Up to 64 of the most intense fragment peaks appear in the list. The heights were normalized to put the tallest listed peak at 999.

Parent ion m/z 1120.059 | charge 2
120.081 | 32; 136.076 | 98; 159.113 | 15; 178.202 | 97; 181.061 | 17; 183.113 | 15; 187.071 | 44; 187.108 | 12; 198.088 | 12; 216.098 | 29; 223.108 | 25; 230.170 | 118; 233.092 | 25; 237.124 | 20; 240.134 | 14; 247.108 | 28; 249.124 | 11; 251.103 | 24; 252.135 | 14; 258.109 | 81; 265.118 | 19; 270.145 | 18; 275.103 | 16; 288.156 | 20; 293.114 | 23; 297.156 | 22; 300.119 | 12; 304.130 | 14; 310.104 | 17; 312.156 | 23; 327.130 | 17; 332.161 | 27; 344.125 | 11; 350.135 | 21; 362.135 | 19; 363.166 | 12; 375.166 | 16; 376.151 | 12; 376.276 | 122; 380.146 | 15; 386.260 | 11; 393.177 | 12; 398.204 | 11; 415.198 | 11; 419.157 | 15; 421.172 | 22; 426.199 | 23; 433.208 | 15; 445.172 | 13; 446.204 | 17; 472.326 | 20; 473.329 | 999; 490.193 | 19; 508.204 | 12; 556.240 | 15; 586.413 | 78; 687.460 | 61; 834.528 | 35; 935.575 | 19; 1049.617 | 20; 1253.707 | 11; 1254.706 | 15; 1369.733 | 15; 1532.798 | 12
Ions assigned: 376.276 = y1, 473.329 = y2, 586.413 = y3, 687.460 = y4, 834.528 = y5, 935.575 = y6, 1049.617 = y7, 1253.707 = y9, 258.109 = b3, 421.172 = b4, 508.204 = b5, 490.193 = b5-H2O, 393.177 = a4, 159.113 = int(SV-CO), 187.071 = int(GE), 187.108 = int(SV), 198.088 = int(NT-H2O), 216.098 = int(NT), 223.108 = int(YS-CO), 233.092 = int(YS-H2O), 237.124 = int(TY-CO), 247.108 = int(TY-H2O), 249.124 = int(TF), 251.103 = int(YS), 265.118 = int(TY), 270.145 = int(SVT-H2O), 275.103 = int(EY-H2O), 288.156 = int(SVT), 293.114 = int(EY), 350.135 = int(GEY), 362.135 = int(EYS-H2O), 363.166 = int(FNT), 380.146 = int(EYS), 120.081 = immonium F, 136.076 = immonium Y, 230.170 = cleaved tag, 1254.706 = y9 isotope
Candidate: AGEYSVTYDGFNTFTIPK[TMT6plex] (confidence 0.99)
Chemical formula: C101[13C]4H152N21[15N]O32; Matched intensity: 81%; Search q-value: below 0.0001; Measured neutral mass: 2238.103 Da

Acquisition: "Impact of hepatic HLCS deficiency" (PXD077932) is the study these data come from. The analysed material came from Mus musculus. Proteins were cut into peptides with trypsin. Instrument used: Orbitrap Fusion Lumos. Fragmentation used: HCD.